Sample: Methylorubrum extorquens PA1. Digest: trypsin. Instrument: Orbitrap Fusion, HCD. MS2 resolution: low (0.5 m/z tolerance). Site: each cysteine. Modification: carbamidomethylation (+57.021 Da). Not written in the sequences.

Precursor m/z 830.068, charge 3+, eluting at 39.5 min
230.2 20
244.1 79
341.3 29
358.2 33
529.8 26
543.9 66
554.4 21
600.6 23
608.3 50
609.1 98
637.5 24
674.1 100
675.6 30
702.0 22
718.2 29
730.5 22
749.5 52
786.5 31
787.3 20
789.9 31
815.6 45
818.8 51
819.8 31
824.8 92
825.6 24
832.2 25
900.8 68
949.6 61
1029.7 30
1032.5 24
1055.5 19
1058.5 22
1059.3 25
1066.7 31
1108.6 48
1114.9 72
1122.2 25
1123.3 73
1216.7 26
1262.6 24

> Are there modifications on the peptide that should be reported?
None.

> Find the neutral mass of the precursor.
Computed: 2487.182 Da. Method: (m/z − 1.00728) × 3.

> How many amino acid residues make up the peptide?
The peptide is 21 residues long.

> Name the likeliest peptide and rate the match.
* TREGNDLYHEMIESNVNKNPK (confidence 99%)

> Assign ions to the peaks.
- y2, 244.1
- y3, 358.2
- y5, 600.6
- y8, 900.8
- y9, 1029.7
- y11(2+), 637.5
- y12(2+), 702.0
- b7, 786.5
- b8, 949.6
- b9(2+), 543.9
- b10(2+), 608.3
- b11(2+), 674.1
- b12(2+), 730.5
- b19(2+), 1123.3
- b19(3+), 749.5
- y3-NH3, 341.3
- a2, 230.2
- b7 isotope, 787.3

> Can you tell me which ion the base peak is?
Peak at m/z 674.1, assigned b11(2+): the first 11 residues (TREGNDLYHEM), charge 2+.

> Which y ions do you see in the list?
y2, y3, y5, y8, y9, y11 and y12.

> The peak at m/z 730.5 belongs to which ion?
The peak at m/z 730.5 is the ion b12(2+), which here means the first 12 residues (TREGNDLYHEMI), charge 2+.